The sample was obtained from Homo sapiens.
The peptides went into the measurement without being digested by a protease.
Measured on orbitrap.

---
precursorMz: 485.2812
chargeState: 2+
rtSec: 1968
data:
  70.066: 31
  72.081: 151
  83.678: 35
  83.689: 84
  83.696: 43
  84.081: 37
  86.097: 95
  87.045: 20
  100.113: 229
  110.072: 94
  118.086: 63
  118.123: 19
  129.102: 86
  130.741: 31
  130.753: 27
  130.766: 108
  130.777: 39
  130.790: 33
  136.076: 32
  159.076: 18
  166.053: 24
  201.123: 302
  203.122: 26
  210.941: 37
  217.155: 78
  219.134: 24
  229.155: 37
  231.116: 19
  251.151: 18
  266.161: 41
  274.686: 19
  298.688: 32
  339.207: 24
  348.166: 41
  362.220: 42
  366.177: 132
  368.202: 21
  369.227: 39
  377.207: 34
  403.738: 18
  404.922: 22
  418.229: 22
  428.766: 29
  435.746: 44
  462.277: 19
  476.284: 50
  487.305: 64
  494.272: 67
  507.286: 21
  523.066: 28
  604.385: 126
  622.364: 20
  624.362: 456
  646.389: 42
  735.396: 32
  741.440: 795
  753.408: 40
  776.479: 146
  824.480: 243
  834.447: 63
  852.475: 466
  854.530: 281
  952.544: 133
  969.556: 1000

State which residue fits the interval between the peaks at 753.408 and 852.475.
The gap comes to 99.067. The residue that fits is valine (V), residue mass 99.068.

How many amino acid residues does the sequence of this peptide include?
Its length is 8 residues.

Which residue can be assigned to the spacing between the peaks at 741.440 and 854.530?
The peaks are 113.090 apart, matching leucine or isoleucine (L/I) with residue mass 113.084.

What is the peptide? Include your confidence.
1. DIHKKMVV (firm)

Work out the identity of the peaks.
118.086 y1+, 217.155 y2+, 476.284 y4+, 604.385 y5+, 741.440 y6+, 854.530 y7+, 366.177 b3+, 494.272 b4+, 622.364 b5+, 753.408 b6+, 377.207 b6++, 852.475 b7+, 348.166 b3-H2O+, 735.396 b6-H2O+, 368.202 b6-H2O++, 418.229 b7-NH3++, 201.123 a2+, 824.480 a7+, 969.556 p+, 203.122 MV-CO internal, 231.116 MV internal, 251.151 IH internal, 266.161 HK internal, 487.305 KKMV internal, 72.081 Imm-V, 84.081 Imm-K-NH3, 86.097 Imm-L/I, 110.072 Imm-H

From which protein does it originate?
Calcineurin subunit B type 1 (PPP3R1, P63098), residues 161 to 168.

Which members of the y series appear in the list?
y1, y2, y4, y5, y6 and y7.

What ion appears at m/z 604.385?
The identity of the m/z 604.385 peak is y5+: the last 5 residues (KKMVV), charge 1+.

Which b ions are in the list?
b3, b4, b5, b6 and b7.